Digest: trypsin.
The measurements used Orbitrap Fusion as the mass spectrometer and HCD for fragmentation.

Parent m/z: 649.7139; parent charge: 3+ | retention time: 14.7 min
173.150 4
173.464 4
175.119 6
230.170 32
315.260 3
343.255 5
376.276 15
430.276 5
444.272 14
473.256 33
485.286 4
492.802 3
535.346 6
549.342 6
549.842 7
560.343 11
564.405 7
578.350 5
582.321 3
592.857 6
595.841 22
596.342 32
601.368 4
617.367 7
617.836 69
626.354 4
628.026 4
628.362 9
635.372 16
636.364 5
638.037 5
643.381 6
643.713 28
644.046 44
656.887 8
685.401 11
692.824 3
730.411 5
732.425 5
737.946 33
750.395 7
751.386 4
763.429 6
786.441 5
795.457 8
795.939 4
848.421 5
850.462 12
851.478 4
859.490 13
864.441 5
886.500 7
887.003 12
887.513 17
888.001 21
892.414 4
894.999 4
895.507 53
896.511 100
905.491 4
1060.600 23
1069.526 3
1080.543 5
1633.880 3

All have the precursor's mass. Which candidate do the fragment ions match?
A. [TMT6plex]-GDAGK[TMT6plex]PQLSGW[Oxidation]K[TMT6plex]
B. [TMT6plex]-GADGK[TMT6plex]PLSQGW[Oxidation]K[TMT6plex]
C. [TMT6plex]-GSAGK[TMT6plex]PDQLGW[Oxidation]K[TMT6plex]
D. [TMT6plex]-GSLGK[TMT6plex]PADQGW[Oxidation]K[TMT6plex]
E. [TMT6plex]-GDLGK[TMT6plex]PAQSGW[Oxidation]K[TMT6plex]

Answer: B
The b and y ion matches total 11 for A, 16 for B, 7 for C, 9 for D and 8 for E.

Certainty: high, 90%
Peak identities:
ion	m/z
cleaved tag	230.170
y1	376.276
b5(2+)	444.272
b3	473.256
b6(2+)	492.802
b7(2+)	549.342
b7(2+) M+1	549.842
y2-H2O	560.343
y2	578.350
b8(2+)	592.857
y3	635.372
prec-H2O(3+)	643.713
prec-NH3(3+)	644.046
b9(2+)	656.887
b10(2+)	685.401
y9(2+)	737.946
y4	763.429
b11(2+)	786.441
y10(2+)	795.457
y5	850.462
y7	1060.600